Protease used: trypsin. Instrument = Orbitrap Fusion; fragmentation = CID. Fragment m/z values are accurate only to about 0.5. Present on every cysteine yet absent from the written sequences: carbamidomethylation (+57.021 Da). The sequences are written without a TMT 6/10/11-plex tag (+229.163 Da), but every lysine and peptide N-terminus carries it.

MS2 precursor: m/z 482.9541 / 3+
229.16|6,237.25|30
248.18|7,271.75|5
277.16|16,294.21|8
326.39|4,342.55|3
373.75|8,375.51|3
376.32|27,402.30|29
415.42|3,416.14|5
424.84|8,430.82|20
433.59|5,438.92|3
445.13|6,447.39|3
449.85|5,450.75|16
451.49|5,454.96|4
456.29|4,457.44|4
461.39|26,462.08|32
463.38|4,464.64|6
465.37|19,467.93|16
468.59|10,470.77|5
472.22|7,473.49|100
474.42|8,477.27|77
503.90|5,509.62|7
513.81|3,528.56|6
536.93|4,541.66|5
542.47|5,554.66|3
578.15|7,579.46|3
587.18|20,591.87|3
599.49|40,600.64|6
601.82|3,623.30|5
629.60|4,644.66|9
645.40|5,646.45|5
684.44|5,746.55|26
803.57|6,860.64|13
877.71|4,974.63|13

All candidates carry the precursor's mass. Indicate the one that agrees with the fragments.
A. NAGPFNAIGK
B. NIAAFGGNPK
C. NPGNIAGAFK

B, NIAAFGGNPK. Matches among the b and y ions: 4 for A, 14 for B and 3 for C.

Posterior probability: 99%
Assignments:
* 473.49 = y2
* 477.27 = precursor-H2O+++
* 599.49 = b4
* 237.25 = y2++
* 402.30 = b6++
* 376.32 = y1
* 746.55 = b5
* 587.18 = y3
* 430.82 = b7++
* 974.63 = b8
* 860.64 = b7
* 644.66 = y4
* 373.75 = b5++
* 424.84 = y6++
* 474.42 = y2 iso1
* 600.64 = b4 iso1
* 803.57 = b6
* 528.56 = b3
* 457.44 = b2